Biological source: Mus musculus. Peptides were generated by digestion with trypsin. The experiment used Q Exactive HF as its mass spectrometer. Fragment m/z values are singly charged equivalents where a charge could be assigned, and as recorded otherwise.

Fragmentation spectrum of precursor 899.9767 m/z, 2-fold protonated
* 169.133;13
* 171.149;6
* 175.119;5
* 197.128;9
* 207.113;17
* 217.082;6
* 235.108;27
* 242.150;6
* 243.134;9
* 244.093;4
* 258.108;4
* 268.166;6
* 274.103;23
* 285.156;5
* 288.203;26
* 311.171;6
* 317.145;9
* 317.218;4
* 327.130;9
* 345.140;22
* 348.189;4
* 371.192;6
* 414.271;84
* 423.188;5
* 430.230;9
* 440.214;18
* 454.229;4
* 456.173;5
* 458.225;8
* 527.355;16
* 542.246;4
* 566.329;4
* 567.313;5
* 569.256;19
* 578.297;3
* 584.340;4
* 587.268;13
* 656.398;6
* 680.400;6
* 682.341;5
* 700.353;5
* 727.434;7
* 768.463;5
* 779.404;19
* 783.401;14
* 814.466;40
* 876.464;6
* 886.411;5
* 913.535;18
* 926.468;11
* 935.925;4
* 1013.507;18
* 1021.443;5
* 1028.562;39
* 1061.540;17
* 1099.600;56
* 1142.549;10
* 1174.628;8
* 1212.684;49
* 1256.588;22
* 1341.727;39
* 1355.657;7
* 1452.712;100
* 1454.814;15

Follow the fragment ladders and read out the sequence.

For precursor m/z 899.9767 and charge 2+: neutral mass 1797.939 Da.

The y series goes from the C-terminus, and its starting value is water plus a proton (19.018):
y? 317.218: +298.200 = a gap (residues unknown)
y? 414.271: +97.053 = P
y? 527.355: +113.084 = L/I
y? 656.398: +129.043 = E
y? 727.434: +71.036 = A
y? 814.466: +87.032 = S
y? 913.535: +99.069 = V
y? 1028.562: +115.027 = D
y? 1099.600: +71.038 = A
y? 1212.684: +113.084 = L/I
y? 1341.727: +129.043 = E
y? 1454.814: +113.087 = L/I
How far from the last y ion to MH+? 344.13 = a gap (residues unknown)

b ladder, read from the N-terminal end, beginning with a proton (1.007):
b2 217.082: +216.075 = a gap (could be C + L/I, or D + T, or E + S, in either order)
b3 274.103: +57.021 = G
b4 345.140: +71.037 = A
b5 458.225: +113.085 = L/I
b6 587.268: +129.043 = E
b7 700.353: +113.085 = L/I
b9 886.411: +186.058 = a gap (could be A + D, or E + G, in either order)

Together the steps give [216.075 Da]GALELADVSAELP[298.200 Da], with each open stretch written as its mass. Each L may be isoleucine.

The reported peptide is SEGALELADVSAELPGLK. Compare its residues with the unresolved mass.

SE weighs 216.075, for the gap of 216.075.
GLK weighs 298.200, for the gap of 298.200.
Its calculated mass is 1797.936 Da, and the precursor gives 1797.939.

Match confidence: 99%
Identified fragments: 317.22: y3, 414.27: y4, 527.36: y5, 656.40: y6, 727.43: y7, 814.47: y8, 913.54: y9, 1028.56: y10, 1099.60: y11, 1212.68: y12, 1341.73: y13, 1454.81: y14, 217.08: b2, 274.10: b3, 345.14: b4, 458.23: b5, 587.27: b6, 700.35: b7, 886.41: b9, 327.13: b4-H2O, 440.21: b5-H2O, 569.26: b6-H2O, 682.34: b7-H2O, 317.15: a4, 430.23: a5, 242.15: int(GAL), 243.13: int(LE), 258.11: int(EGA), 268.17: int(LPG), 371.19: int(EGAL)